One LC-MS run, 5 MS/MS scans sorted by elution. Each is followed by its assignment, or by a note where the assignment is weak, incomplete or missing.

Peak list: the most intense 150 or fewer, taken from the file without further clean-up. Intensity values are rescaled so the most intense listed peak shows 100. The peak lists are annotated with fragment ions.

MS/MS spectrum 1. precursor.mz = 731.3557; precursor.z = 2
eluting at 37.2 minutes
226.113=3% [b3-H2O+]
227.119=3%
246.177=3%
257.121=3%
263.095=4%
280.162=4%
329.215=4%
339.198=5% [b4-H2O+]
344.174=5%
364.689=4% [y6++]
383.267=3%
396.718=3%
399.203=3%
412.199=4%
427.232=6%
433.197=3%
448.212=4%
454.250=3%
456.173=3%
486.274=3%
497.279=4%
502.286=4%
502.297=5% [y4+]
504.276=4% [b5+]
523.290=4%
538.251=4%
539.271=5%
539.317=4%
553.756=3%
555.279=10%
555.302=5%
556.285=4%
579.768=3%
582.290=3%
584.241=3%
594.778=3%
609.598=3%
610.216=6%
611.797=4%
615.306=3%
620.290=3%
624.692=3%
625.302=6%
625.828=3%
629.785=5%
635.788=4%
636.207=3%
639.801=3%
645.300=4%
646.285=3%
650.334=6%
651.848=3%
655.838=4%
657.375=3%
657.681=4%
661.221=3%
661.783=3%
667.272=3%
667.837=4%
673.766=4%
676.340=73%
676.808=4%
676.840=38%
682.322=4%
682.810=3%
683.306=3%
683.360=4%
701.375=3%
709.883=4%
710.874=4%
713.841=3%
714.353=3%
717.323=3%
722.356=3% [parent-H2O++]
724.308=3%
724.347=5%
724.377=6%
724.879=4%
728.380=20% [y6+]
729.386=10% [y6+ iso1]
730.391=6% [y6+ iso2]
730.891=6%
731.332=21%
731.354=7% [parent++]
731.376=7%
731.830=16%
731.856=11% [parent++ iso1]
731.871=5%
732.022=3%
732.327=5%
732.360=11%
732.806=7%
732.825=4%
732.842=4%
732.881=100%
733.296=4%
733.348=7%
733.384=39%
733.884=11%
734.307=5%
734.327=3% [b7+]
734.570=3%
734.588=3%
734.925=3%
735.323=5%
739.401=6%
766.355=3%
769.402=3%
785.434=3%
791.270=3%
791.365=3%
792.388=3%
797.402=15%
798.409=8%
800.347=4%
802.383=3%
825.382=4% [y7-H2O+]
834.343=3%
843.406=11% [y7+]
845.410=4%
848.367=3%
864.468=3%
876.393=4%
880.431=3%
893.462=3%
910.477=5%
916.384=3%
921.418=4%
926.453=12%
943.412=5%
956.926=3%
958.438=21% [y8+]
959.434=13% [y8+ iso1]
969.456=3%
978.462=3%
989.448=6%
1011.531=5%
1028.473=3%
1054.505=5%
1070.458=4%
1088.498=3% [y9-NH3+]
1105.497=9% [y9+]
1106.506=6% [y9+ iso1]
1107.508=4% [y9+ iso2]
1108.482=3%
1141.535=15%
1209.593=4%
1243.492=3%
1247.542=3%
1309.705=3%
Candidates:
- VGSLFDDPENLQK | 0.90
Elemental formula: C64H100N16O23
Calculated mass: 1460.7147 Da
Bonds covered: 5 of 12
Cleavage: one end was not made by the enzyme
Order not fixed by the main ion series: V1-L4, P8-E9, N10-K13

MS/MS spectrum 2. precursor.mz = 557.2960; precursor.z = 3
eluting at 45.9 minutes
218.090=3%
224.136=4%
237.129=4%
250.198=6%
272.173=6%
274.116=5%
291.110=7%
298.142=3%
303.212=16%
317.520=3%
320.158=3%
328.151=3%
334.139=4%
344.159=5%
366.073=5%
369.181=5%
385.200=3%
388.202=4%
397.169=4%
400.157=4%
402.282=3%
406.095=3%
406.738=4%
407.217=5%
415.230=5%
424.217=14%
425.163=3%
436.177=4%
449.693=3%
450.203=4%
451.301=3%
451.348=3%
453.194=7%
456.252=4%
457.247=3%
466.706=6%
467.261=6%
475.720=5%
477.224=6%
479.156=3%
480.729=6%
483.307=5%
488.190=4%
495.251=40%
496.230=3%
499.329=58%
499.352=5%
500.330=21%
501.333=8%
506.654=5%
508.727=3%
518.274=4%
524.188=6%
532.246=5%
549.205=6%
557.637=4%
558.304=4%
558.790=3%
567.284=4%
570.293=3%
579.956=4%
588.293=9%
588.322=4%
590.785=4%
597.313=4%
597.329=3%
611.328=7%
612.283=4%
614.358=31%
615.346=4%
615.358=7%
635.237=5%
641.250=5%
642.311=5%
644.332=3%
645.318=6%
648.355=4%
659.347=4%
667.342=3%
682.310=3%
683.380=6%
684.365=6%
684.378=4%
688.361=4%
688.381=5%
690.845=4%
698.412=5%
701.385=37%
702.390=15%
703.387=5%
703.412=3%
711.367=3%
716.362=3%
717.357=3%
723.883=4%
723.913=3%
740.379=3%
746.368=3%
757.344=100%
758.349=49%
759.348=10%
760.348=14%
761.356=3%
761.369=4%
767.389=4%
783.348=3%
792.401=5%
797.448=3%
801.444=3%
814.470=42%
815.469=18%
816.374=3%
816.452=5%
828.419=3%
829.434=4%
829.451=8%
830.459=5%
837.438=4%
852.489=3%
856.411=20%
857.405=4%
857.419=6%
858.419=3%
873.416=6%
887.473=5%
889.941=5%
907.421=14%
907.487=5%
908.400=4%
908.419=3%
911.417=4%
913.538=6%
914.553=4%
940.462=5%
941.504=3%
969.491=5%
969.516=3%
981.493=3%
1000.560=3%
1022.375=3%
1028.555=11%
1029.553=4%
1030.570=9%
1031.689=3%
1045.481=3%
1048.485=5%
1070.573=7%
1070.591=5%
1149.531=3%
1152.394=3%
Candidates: none found

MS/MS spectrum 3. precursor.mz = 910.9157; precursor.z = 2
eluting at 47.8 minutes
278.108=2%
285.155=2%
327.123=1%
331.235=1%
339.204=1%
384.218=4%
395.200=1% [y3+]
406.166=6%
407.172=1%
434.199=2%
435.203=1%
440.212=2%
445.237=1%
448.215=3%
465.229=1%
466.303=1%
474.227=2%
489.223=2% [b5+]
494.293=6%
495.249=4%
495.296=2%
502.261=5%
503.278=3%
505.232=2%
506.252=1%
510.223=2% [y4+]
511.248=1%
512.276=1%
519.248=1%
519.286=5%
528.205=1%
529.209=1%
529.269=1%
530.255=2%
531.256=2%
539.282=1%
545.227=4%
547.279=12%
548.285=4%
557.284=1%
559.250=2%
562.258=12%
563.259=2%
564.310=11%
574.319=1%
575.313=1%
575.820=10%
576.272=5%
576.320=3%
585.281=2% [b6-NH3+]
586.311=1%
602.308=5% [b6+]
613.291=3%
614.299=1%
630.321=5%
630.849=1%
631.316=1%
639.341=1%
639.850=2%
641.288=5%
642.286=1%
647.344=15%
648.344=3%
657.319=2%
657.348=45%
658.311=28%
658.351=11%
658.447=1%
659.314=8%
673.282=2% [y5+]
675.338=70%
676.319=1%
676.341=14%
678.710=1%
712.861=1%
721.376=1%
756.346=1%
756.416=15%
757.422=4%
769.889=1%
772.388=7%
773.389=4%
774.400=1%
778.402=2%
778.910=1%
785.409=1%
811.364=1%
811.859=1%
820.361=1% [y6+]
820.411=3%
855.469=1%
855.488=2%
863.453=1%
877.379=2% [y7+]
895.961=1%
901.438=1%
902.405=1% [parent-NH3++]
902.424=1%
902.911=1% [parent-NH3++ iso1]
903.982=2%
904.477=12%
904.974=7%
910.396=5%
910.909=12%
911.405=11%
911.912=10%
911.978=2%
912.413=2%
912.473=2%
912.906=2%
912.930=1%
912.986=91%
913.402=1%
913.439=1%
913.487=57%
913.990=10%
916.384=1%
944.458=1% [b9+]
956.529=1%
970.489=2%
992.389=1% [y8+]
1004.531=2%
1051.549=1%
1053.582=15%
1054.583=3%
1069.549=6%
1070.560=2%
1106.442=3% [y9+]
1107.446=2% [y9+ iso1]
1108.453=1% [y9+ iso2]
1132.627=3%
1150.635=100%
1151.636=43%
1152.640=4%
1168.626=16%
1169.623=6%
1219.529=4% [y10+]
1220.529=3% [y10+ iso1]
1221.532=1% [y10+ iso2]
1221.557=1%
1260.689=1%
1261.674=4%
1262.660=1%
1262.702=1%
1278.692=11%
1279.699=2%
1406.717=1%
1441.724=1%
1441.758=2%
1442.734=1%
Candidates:
- LSSSNIINDGFYDYGR | 0.80

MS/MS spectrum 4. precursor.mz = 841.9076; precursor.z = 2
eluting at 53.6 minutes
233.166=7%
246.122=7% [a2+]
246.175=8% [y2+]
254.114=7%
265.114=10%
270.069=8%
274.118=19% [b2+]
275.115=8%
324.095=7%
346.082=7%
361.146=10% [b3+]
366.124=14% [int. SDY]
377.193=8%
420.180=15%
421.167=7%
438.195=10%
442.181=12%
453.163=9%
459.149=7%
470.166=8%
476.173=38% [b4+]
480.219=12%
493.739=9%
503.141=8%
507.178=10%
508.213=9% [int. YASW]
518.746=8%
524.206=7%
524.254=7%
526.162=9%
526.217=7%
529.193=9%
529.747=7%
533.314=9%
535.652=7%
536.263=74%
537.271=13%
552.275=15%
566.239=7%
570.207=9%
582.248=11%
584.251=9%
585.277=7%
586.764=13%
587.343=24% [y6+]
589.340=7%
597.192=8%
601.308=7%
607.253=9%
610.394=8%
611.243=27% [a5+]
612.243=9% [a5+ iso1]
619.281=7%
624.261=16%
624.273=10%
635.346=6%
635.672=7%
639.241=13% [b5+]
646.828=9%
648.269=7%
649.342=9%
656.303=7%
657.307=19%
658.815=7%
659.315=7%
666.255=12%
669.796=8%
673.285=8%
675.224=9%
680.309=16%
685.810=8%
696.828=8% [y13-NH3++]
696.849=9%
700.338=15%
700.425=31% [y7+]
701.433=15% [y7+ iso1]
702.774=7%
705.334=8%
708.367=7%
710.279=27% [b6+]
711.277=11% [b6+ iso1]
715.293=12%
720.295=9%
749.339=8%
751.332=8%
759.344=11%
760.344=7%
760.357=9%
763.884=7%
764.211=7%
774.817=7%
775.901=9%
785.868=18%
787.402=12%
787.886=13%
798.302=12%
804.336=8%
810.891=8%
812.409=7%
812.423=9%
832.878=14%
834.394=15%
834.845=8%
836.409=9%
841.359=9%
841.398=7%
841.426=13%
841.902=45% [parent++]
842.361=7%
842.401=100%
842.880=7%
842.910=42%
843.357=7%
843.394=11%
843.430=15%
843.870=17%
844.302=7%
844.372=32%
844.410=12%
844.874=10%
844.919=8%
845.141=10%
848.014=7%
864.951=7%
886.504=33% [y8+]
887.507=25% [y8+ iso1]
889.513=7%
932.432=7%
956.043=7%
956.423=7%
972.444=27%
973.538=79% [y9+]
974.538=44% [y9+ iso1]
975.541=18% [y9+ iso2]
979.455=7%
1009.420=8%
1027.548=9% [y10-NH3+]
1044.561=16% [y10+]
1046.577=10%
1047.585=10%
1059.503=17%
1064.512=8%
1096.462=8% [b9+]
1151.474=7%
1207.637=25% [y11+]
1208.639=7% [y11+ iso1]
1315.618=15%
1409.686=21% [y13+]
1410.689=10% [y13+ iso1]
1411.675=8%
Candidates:
- LC[Carbamidomethyl]SDYASWINGAVVK | 0.99
Elemental formula: C75H115N19O23S
Calculated mass: 1681.8134 Da
Bonds covered: 9 of 14
Cleavage: one end was not made by the enzyme
Order not fixed by the main ion series: L1-C2, N10-V13, V14-K15

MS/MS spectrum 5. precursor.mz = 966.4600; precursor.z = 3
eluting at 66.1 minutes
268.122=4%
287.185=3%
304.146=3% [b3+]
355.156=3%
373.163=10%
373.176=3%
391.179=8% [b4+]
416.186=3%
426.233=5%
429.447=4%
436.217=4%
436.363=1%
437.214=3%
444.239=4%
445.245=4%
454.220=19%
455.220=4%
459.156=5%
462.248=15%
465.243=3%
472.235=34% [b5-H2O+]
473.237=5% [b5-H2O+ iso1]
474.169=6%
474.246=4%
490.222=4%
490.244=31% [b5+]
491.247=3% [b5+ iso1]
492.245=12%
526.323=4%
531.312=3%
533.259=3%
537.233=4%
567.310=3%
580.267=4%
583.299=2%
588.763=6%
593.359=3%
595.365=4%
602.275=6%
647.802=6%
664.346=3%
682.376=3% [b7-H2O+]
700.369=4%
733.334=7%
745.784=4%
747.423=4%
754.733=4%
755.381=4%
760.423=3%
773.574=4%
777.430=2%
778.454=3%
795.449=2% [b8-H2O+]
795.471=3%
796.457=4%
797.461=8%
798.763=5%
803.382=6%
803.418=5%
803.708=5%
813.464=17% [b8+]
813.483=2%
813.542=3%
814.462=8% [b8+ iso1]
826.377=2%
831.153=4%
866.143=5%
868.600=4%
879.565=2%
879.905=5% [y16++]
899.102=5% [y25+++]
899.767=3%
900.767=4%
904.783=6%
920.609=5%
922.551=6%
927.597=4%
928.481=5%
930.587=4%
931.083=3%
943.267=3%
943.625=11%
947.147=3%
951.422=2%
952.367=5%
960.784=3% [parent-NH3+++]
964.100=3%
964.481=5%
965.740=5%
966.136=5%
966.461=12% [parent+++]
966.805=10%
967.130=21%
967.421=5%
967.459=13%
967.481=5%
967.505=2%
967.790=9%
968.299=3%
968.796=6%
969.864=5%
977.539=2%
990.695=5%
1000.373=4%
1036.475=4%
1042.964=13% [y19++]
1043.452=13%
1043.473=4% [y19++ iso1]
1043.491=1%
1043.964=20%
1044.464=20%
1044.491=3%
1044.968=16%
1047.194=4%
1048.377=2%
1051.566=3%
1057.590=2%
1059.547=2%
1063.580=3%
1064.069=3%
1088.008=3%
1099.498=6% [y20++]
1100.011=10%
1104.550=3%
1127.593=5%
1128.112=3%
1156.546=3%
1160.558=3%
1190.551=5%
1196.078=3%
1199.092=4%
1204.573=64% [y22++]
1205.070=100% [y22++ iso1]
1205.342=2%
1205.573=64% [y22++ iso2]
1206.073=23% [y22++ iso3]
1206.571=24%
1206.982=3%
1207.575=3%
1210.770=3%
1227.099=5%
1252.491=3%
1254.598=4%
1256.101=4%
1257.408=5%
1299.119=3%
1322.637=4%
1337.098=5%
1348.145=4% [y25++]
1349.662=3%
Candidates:
- TTTSVPLLPNN[Deamidated]C[Carbamidomethyl]PLDVSHAIC[Carbamidomethyl]SIGDSK | 0.60
- TTTSVPLLPN[Deamidated]NC[Carbamidomethyl]PLDVSHAIC[Carbamidomethyl]SIGDSK | 0.25
The site of the modification is ambiguous.

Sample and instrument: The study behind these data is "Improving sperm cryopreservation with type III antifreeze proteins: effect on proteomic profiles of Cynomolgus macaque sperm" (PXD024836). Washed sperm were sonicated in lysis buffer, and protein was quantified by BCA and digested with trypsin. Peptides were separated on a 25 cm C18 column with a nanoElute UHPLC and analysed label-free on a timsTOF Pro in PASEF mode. Recorded for this sample: organism: Macaca fascicularis; material: sperm. The sample was digested using trypsin. Note that the instrument was timsTOF Pro.